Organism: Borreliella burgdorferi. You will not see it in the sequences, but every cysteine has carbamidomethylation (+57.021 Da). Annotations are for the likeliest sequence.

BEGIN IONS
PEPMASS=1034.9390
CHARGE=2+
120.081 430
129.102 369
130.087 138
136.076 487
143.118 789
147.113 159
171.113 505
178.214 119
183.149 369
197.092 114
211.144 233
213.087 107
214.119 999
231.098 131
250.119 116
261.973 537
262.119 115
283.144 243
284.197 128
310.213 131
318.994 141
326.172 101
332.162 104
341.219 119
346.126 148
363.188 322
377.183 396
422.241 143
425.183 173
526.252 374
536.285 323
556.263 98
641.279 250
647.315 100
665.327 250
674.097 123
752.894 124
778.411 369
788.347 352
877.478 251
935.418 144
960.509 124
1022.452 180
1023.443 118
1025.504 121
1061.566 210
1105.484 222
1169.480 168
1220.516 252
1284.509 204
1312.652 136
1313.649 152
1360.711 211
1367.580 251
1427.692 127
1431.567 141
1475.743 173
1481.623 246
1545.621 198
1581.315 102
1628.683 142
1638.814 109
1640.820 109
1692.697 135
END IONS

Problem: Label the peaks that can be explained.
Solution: 147.113 -> y1+, 363.188 -> y3+, 526.252 -> y4+, 641.279 -> y5+, 788.347 -> y6+, 935.418 -> y7+, 1022.452 -> y8+, 1169.480 -> y9+, 1284.509 -> y10+, 1431.567 -> y11+, 1545.621 -> y12+, 1692.697 -> y13+, 214.119 -> b2+, 377.183 -> b3+, 129.102 -> y1-H2O+, 130.087 -> y1-NH3+, 1105.484 -> y9-CH4SO+, 1220.516 -> y10-CH4SO+, 1367.580 -> y11-CH4SO+, 1481.623 -> y12-CH4SO+, 1628.683 -> y13-CH4SO+, 197.092 -> b2-NH3+, 425.183 -> NYF internal, 120.081 -> Imm-F, 136.076 -> Imm-Y, 1023.443 -> y8+ isotope

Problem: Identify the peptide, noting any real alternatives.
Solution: VNYFNFDM(+15.99)SFFDYSEK, probability 99%

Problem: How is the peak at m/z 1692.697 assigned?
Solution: The peak at m/z 1692.697 is assigned to y13+, which represents the last 13 residues (FNFDMSFFDYSEK), charge 1+.

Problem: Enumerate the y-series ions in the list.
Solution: y1, y3, y4, y5, y6, y7, y8, y9, y10, y11, y12 and y13.

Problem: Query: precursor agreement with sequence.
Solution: The calculated m/z equals 1034.9353; accordingly, the error equals +3.6 ppm.

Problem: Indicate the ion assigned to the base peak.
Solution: Identity of m/z 214.119: b2+ - the first 2 residues (VN), charge 1+.